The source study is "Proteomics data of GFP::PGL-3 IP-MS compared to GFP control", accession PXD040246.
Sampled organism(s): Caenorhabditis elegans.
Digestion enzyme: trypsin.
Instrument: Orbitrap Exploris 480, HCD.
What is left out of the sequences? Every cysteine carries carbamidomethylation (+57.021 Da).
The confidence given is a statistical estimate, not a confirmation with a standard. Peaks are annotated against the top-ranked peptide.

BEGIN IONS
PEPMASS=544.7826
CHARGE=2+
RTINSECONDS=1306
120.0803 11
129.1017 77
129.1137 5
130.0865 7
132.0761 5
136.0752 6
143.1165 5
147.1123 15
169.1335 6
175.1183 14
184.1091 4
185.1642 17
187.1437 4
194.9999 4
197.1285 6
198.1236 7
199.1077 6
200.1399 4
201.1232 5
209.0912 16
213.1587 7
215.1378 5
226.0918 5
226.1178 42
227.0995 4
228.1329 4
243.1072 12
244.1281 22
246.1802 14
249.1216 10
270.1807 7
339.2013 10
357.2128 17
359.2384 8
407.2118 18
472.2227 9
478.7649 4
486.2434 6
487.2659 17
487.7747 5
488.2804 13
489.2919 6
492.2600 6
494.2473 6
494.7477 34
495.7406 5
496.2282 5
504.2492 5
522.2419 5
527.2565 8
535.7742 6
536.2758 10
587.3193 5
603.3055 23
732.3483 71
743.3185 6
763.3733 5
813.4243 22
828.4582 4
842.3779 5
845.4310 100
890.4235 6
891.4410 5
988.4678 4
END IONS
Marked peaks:
175.1183  y1
359.2384  y3
488.2804  y4
603.3055  y5
732.3483  y6
845.4310  y7
487.2659  y8²⁺
244.1281  b2
357.2128  b3
226.1178  b2-H2O
227.0995  b2-NH3
339.2013  b3-H2O
535.7742  precursor-H2O²⁺
129.1137  imm(R)
Likeliest peptide: DKLEDEIAR [99%]
Mods: none | Elemental formula: C45H77N13O18 | Intensity explained: 43% | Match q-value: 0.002 | Species: Caenorhabditis elegans | Residues whose order the peaks leave open: I7-A8